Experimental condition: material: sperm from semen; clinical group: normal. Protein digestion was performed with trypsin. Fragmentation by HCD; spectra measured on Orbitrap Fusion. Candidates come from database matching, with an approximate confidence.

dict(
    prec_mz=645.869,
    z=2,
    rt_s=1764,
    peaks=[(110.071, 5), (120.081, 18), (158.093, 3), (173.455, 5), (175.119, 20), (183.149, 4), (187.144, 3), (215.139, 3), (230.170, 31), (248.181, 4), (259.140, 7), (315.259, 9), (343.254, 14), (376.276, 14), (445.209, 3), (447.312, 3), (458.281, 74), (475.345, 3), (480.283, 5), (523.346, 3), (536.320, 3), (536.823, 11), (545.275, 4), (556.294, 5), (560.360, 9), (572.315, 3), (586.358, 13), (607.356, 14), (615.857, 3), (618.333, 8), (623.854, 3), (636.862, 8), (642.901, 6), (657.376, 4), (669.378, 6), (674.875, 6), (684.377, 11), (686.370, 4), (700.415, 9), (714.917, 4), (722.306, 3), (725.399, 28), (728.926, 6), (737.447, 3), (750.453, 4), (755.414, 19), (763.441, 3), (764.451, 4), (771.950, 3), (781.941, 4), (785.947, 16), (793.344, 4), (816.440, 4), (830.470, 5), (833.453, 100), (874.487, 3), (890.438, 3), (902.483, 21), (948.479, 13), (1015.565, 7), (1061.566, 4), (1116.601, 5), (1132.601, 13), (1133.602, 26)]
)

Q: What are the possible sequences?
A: (tmt)-IDPEAFITR
How sure: almost certain
Runners-up: -

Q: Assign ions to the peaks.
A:
- 120.081: Imm-F
- 158.093: y1-NH3
- 175.119: y1
- 187.144: int IT-CO
- 215.139: int IT
- 230.170: whole tag
- 259.140: y2-NH3
- 315.259: a1
- 343.254: b1
- 445.209: int PEAF
- 458.281: b2
- 536.320: y4
- 607.356: y5
- 636.862: prec-H2O++
- 684.377: b4
- 755.414: b5
- 833.453: y7
- 874.487: a6
- 902.483: b6
- 948.479: y8
- 1015.565: b7
Probably mixed in: (tmt)-NPDIFTEVANC(cam)C(cam)IR/3 at m/z 646.65, with b3 556.294, b4 669.378, y5 722.306, y6 793.344, b5 816.440